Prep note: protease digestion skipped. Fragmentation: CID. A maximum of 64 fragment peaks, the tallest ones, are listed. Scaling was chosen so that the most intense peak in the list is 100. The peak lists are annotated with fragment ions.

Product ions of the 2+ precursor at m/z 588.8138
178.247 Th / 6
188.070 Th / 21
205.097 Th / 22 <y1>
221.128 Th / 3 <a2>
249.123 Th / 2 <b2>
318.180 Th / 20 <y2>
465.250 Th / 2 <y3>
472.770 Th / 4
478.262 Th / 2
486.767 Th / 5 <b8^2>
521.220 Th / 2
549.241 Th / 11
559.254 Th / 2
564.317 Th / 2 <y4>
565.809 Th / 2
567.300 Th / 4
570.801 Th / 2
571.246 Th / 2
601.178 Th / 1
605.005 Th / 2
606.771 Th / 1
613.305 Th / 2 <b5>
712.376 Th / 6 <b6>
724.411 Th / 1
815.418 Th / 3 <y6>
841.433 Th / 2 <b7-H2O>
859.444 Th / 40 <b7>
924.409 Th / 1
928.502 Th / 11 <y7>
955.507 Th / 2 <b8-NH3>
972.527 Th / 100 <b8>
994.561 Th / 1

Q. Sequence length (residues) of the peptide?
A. Number of residues: 9.

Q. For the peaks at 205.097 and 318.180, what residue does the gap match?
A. A difference of 113.083 is observed; it matches leucine or isoleucine (L/I), residue mass 113.084.

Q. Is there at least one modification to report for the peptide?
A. No, none.

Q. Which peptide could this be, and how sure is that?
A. TFINHVFIW, near certain, 99%

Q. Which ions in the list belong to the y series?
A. y1, y2, y3, y4, y6 and y7.

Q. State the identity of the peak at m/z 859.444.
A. That's b7 at m/z 859.444, in other words the first 7 residues (TFINHVF), charge 1+.

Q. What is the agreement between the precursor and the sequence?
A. Taking 588.8137 as the calculated m/z, the error equals +0.2 ppm.

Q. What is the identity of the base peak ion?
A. m/z 972.527 is labelled b8, which refers to the first 8 residues (TFINHVFI), charge 1+.